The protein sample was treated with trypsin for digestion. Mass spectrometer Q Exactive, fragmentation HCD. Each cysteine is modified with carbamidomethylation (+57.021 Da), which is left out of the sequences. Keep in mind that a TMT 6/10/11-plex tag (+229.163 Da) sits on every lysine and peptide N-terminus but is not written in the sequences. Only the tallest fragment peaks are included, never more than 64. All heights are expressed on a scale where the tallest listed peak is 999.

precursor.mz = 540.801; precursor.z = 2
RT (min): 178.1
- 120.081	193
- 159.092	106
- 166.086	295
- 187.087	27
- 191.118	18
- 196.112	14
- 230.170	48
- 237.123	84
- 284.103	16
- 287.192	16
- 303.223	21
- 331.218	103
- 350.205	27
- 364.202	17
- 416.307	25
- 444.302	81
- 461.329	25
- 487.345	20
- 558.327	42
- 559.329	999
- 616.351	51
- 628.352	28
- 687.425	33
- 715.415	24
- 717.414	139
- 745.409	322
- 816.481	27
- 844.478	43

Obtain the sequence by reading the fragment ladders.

The precursor sits at m/z 540.801 with charge 2+, so the neutral mass is 1079.587 Da.

From a start of one proton (1.007), the b ions read from the N-terminal end:
b1 331.218: +330.211 = T with the terminal +229.16
b2 444.302: +113.084 = L/I
b3 559.329: +115.027 = D
b4 745.409: +186.080 = W
b5 844.478: +99.069 = V
Beyond the last b ion, up to the whole peptide (MH+, less water): 218.11 = a gap (could be A + F, in either order)

The steps fix TLDWV[218.11], where a mass stands for residues that they leave open. L = Leu or Ile.

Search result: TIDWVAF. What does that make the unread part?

218.11 = AF (calculated 218.106)
Its calculated mass is 1079.585 Da, and the precursor gives 1079.587.

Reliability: 99%
Peak identities: 120.081 is imm F, 159.092 is imm W, 166.086 is y1, 230.170 is whole tag, 237.123 is y2, 303.223 is a1, 331.218 is b1, 416.307 is a2, 444.302 is b2, 559.329 is b3, 717.414 is a4, 745.409 is b4, 816.481 is a5, 844.478 is b5